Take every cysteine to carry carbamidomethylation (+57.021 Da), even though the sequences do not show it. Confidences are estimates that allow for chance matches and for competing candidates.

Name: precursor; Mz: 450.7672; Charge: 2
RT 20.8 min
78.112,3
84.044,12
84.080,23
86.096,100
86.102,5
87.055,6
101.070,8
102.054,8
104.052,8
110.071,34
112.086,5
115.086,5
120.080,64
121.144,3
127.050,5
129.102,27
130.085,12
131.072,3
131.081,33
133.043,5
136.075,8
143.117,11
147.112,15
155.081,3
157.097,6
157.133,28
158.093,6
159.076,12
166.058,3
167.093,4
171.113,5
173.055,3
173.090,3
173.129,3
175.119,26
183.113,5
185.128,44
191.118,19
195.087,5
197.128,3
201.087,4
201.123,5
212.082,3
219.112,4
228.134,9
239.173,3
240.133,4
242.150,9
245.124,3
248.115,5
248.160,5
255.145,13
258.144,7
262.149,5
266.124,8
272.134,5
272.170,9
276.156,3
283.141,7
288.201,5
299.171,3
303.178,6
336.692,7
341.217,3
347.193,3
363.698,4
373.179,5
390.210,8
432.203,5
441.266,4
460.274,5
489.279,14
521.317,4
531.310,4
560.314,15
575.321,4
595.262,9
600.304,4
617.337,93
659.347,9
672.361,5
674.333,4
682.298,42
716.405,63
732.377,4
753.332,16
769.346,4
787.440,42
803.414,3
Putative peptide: IAVGAVQSR
Confidence: 0.99
Molecular formula: C38H69N13O12; Monoisotopic mass: 899.5189 Da; Mass error: +1.1 ppm; Intensity explained: 50%; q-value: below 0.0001; From protein: AP2 domain transcription factor AP2VIII-3 (AP2VIII3, S8GA64); Protein's organism: Toxoplasma gondii
Explained peaks: 175.119: y1, 262.149: y2, 390.210: y3, 489.279: y4, 560.314: y5, 617.337: y6, 716.405: y7, 787.440: y8, 185.128: b2, 341.217: b4, 158.093: y1-NH3, 245.124: y2-NH3, 373.179: y3-NH3, 600.304: y6-NH3, 157.133: a2, 129.102: internal-VG-CO, 143.117: internal-AV-CO, 157.097: internal-VG, 171.113: internal-AV, 228.134: internal-VQ, 299.171: internal-AVQ, 84.044: imm Q-NH3, 86.096: imm L/I, 101.070: imm Q, 112.086: imm R-NH3

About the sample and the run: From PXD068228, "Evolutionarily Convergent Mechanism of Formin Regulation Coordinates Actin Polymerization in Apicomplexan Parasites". The origin of the sample is Toxoplasma gondii ME49. Recorded for this sample: strain: ME49; extract: in-gel tryptic digest. Digestion protease: trypsin. Instrument = Orbitrap Eclipse.